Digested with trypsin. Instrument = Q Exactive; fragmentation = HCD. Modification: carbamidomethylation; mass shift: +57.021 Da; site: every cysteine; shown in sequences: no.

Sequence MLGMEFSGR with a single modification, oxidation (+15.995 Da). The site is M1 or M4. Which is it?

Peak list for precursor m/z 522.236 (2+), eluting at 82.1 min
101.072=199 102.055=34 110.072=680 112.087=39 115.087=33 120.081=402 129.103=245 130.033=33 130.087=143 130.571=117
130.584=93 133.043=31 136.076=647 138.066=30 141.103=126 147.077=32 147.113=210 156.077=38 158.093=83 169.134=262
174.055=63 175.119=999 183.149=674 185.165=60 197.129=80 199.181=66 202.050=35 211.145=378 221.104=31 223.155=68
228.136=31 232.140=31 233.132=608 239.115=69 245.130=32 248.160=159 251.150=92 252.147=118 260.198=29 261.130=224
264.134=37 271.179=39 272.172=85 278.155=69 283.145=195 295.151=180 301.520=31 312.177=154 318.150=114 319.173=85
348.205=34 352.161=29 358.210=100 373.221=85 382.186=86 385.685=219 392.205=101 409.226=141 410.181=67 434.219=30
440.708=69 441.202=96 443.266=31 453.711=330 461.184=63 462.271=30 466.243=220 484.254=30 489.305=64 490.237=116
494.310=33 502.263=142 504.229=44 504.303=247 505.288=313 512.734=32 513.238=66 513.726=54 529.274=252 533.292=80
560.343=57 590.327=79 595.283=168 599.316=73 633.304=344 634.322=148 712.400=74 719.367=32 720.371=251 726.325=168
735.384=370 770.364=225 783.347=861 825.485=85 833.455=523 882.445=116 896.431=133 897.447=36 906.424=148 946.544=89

The site that agrees with b2+ at 261.130, y6+ at 726.325 and y7+ at 783.347 is M1 and not M4. The modified residue is M1: M[Oxidation]LGMEFSGR.

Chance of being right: 99%
Fragment assignments: {"Imm-E": 102.055, "Imm-R-NH3": 112.087, "Imm-F": 120.081, "y1-NH3+": 158.093, "y1+": 175.119, "b2-CH4SO+": 197.129, "y2+": 232.140, "a2+": 233.132, "b2+": 261.130, "b3+": 318.150, "y3+": 319.173, "y4+": 466.243, "parent-CH4SO++": 490.237, "parent-NH3++": 513.726, "y5+": 595.283, "y6+": 726.325, "y7+": 783.347, "y8+": 896.431}